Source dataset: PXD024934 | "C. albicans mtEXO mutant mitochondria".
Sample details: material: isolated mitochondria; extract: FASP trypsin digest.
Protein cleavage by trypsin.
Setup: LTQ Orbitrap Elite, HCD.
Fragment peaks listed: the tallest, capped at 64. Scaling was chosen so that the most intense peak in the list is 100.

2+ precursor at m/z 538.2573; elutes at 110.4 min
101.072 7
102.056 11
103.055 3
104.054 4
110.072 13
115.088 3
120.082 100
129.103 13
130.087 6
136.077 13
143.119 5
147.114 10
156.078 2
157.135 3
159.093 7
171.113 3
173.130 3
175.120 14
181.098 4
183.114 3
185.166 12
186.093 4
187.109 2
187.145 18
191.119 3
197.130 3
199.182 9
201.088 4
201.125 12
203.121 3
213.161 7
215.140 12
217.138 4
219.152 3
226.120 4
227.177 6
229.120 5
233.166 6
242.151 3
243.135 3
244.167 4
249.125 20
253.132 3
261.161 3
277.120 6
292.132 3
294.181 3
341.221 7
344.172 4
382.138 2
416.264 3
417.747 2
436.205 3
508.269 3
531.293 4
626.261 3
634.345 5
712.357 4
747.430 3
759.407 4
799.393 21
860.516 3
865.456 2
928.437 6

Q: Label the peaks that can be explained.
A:
m/z 102.056: E immonium
m/z 120.082: F immonium
m/z 159.093: W immonium
m/z 175.120: y1
m/z 249.125: a2
m/z 277.120: b2
m/z 292.132: internal SGF
m/z 344.172: y2-NH3
m/z 508.269: y3
m/z 712.357: y5
m/z 799.393: y6
m/z 928.437: y7

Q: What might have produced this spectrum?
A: FESGFFWR
P(correct): 99%

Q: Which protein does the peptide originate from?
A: Glycolipid 2-alpha-mannosyltransferase 1 (MNT1, Q00310), residues 215 to 222; the same sequence is also encoded elsewhere (other genes: 1).

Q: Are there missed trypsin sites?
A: None.

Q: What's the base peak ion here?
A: The signal at m/z 120.082 corresponds to F immonium, namely the immonium ion of phenylalanine.